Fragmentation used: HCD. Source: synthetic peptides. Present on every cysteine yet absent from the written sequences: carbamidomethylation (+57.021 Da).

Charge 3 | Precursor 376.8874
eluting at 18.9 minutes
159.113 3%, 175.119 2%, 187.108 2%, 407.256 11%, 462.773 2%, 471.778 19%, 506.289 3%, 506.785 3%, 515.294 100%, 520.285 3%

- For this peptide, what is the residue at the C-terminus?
  R = arginine.

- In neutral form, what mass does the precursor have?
  (m/z − 1.00728) × 3 = 1127.640 Da.

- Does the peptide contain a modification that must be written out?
  No modifications to list.

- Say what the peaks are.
  159.113 [a2] | 175.119 [y1] | 187.108 [b2] | 407.256 [y6 2+] | 462.773 [y7-H2O 2+] | 471.778 [y7 2+] | 506.289 [y8-H2O 2+] | 506.785 [y8-NH3 2+] | 515.294 [y8 2+]

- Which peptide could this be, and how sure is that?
  VSELRQQLR
P(correct): 99%